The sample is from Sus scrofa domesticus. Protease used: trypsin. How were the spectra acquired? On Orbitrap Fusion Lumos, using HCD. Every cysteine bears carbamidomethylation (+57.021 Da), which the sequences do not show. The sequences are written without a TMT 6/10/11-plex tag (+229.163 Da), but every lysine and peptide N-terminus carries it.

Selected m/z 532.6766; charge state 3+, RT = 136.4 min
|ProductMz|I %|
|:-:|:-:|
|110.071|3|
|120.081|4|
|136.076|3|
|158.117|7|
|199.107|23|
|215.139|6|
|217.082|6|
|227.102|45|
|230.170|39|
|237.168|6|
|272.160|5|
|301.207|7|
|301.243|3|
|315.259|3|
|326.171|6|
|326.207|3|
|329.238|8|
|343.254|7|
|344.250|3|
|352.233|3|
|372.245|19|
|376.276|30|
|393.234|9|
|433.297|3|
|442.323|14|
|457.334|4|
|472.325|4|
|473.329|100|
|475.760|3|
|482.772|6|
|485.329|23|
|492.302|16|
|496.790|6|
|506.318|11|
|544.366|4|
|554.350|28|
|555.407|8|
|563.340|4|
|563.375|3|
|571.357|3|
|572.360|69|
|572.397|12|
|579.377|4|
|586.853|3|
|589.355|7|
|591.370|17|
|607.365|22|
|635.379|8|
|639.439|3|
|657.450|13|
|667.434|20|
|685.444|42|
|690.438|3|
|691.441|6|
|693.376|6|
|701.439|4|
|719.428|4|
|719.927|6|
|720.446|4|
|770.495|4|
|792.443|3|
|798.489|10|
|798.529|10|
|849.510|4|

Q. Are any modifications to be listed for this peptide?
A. No reportable modification.

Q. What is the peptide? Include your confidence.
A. AAISLIPEVPK
How sure: 0.99

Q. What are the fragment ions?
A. {"199.107": "PE-CO internal", "227.102": "PE internal", "230.170": "tag ion", "237.168": "y(2)(2+)", "272.160": "AIS internal", "301.207": "b(1)", "326.171": "PEV internal", "344.250": "a(2)", "372.245": "b(2)", "376.276": "y(1)", "457.334": "a(3)", "473.329": "y(2)", "485.329": "b(3)", "544.366": "a(4)", "554.350": "b(4)-H2O", "572.360": "b(4)", "572.397": "y(3)", "657.450": "a(5)", "667.434": "b(5)-H2O", "685.444": "b(5)", "701.439": "y(4)", "798.489": "y(5)", "798.529": "b(6)"}

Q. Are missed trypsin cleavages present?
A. Zero.

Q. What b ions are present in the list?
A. b1, b2, b3, b4, b5 and b6.